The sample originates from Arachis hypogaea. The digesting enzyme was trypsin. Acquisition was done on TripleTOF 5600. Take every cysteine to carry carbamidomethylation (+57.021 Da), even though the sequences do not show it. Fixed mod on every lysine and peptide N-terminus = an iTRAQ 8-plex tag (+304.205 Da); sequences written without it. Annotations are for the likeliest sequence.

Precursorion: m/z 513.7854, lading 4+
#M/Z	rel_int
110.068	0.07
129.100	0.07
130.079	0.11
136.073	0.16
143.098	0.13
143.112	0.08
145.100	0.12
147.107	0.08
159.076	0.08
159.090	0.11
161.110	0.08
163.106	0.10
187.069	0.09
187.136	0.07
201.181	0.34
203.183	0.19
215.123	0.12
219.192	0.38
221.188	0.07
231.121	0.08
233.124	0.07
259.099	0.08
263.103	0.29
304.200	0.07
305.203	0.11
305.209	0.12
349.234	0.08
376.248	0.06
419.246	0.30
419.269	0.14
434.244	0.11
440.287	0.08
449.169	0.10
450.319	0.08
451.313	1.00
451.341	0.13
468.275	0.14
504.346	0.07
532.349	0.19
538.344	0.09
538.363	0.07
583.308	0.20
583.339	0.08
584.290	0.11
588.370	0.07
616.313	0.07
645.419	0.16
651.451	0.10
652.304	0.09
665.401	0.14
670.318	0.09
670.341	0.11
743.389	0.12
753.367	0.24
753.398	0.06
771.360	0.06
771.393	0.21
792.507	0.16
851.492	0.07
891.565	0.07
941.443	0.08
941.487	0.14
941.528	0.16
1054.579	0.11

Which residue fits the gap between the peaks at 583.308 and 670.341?
It works out to 87.033, which fits serine (S) (residue mass 87.032).

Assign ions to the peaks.
136.073,Y immonium
440.287,a1
449.169,int. FDAD
451.313,y1
468.275,b1
583.308,b2
665.401,y3
670.341,b3
743.389,a4
753.367,b4-H2O
771.393,b4
851.492,y5
941.487,b6
1054.579,b7

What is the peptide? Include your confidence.
YDSTLGIFDADVK
Est. probability: 99%